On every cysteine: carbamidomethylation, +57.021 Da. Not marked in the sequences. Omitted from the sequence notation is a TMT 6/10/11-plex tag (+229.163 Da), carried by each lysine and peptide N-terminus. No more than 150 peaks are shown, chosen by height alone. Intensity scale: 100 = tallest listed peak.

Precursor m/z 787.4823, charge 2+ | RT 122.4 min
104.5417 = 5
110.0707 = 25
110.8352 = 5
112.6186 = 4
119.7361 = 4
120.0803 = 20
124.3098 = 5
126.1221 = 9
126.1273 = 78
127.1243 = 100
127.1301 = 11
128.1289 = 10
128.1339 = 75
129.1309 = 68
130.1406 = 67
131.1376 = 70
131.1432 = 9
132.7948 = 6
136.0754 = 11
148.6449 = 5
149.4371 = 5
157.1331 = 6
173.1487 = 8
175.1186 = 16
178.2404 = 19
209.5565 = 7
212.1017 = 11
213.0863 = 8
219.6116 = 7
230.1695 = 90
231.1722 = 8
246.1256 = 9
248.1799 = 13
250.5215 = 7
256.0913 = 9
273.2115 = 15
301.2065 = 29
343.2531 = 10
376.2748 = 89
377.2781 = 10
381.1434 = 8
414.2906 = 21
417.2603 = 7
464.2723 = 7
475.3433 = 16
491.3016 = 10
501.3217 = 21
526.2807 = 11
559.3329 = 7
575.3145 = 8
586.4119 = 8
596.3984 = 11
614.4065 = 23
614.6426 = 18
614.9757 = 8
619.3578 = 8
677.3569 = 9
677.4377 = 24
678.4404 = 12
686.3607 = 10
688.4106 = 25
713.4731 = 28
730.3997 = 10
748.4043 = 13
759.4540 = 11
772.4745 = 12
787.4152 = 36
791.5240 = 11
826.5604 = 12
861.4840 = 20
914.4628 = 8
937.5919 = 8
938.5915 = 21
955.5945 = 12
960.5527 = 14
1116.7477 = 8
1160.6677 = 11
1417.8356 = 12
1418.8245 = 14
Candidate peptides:
1) ALSLVLEQDK, probability 0.99
Modifications: only the fixed ones | Monoisotopic mass: 1572.9493 Da | Precursor error: +0.5 ppm | Share of listed intensity explained: 64% | Backbone bonds with an ion: 9 of 9 | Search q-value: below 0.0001 | Protein: HBS1-like protein (HBS1L, A0ABI7X7N3) | Protein positions: 116-125
Peaks accounted for: tag reporter (127.1243), whole tag (230.1695), y1 (376.2748), tag reporter (126.1273), tag reporter (128.1339), tag reporter (131.1376), tag reporter (129.1309), tag reporter (130.1406), b1 (301.2065), b5 (713.4731), b4 (614.4065), b3 (501.3217), b2 (414.2906), y5 (861.4840), a1 (273.2115), y6 (960.5527), y4 (748.4043), b7 (955.5945), b6 (826.5604), y8 (1160.6677), b4-H2O (596.3984), tag reporter (127.1301), y2 (491.3016), y1 13C (377.2781), tag reporter (128.1289), tag reporter (131.1432), tag reporter (126.1221), y3 (619.3578), whole tag 13C (231.1722), b7-H2O (937.5919), a4 (586.4119)

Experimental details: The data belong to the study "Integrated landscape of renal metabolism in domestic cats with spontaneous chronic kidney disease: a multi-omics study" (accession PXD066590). Taxonomy: Felis catus. Conditions of this sample: material: kidney cortex. Enzyme used for proteolysis: trypsin. The instrument was Orbitrap Fusion Lumos.